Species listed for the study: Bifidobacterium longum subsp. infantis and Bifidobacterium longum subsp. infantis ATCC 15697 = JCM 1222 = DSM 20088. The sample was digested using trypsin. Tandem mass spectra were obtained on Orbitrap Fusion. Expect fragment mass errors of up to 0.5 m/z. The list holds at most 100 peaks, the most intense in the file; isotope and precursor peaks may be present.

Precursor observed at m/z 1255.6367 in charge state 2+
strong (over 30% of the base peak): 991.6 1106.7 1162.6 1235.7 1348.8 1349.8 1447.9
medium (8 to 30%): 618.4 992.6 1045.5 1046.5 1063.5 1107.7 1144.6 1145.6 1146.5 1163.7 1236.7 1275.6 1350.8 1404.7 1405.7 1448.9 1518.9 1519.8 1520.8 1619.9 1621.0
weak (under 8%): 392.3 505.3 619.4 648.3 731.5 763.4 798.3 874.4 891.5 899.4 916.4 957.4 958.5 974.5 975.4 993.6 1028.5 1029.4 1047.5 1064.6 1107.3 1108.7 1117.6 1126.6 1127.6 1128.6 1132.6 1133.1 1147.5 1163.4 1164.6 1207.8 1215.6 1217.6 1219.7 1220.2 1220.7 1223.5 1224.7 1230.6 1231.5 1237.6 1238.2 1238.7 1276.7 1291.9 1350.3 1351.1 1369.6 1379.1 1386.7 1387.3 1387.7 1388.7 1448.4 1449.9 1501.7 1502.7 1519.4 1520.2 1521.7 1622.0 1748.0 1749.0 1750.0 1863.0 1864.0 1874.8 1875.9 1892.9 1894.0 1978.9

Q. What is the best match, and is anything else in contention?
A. FVTNADDQTAVLEDPYILLTSGK
Estimated confidence: 0.99

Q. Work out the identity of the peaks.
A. y_4 = 392.3; y_6 = 618.4; y_6 isotope = 619.4; b_6 = 648.3; y_7 = 731.5; b_7 = 763.4; b_8-NH3 = 874.4; b_8 = 891.5; b_9-H2O = 974.5; b_9-NH3 = 975.4; y_9 = 991.6; b_10-H2O = 1045.5; b_10-NH3 = 1046.5; b_10-NH3 isotope = 1047.5; b_10 = 1063.5; b_10 isotope = 1064.6; y_10 = 1106.7; y_21(2+) = 1132.6; b_11-H2O = 1144.6; b_11-NH3 = 1145.6; b_11-NH3 isotope = 1146.5; b_11 = 1162.6; b_11 isotope = 1163.4; y_11-H2O = 1217.6; y_11 = 1235.7; y_11 isotope = 1236.7; b_12 = 1275.6; b_12 isotope = 1276.7; y_12 = 1348.8; y_12 isotope = 1349.8; b_13-H2O = 1386.7; b_13-NH3 = 1387.7; b_13-NH3 isotope = 1388.7; b_13 = 1404.7; b_13 isotope = 1405.7; y_13 = 1447.9; b_14-H2O = 1501.7; b_14-NH3 = 1502.7; y_14 = 1518.9; b_14 = 1519.8; y_15 = 1619.9; y_15 isotope = 1621.0; y_16 = 1748.0; y_16 isotope = 1749.0; y_17 = 1863.0; y_17 isotope = 1864.0; b_17 = 1892.9; b_17 isotope = 1894.0

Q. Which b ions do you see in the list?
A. b6, b7, b8, b10, b11, b12, b13, b14 and b17.

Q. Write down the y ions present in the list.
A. y4, y6, y7, y9, y10, y11, y12, y13, y14, y15, y16, y17 and y21.

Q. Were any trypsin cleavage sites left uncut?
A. No missed cleavages.

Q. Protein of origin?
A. Chaperonin GroEL (groEL, B7GPR8, Bifidobacterium longum), residues 202 to 224.